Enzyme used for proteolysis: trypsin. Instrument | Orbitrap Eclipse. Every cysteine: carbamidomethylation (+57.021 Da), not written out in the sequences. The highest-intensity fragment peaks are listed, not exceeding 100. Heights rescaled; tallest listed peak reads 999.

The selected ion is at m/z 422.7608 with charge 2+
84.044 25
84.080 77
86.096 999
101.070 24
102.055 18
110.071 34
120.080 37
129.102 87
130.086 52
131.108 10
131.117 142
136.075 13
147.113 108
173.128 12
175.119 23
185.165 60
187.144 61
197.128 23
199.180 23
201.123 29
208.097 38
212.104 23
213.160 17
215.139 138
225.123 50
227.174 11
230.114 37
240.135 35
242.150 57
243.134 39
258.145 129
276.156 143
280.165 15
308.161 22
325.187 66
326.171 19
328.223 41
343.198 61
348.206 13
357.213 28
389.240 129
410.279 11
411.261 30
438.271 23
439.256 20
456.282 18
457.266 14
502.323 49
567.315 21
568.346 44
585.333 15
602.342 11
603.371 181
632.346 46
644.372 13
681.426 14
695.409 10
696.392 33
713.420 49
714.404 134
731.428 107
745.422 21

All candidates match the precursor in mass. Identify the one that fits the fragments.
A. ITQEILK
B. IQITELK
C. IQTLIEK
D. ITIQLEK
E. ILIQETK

C
b and y ion matches: 6 for A, 7 for B, 9 for C, 7 for D and 3 for E.

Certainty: confident
Fragment matches: 147.113 y1, 276.156 y2, 389.240 y3, 502.323 y4, 603.371 y5, 731.428 y6, 242.150 b2, 343.198 b3, 456.282 b4, 129.102 y1-H2O, 130.086 y1-NH3, 258.145 y2-H2O, 713.420 y6-H2O, 714.404 y6-NH3, 357.213 y6-H2O^2+, 225.123 b2-NH3, 325.187 b3-H2O, 326.171 b3-NH3, 438.271 b4-H2O, 439.256 b4-NH3, 187.144 internal-TL-CO, 197.128 internal-TL-H2O, 199.180 internal-LI-CO, 212.104 internal-QT-H2O, 215.139 internal-TL, 227.174 internal-LI, 230.114 internal-QT, 243.134 internal-IE, 328.223 internal-TLI, 457.266 internal-TLIE, 84.044 Imm-E-H2O, 84.080 Imm-K-NH3, 86.096 Imm-L/I, 101.070 Imm-Q, 102.055 Imm-E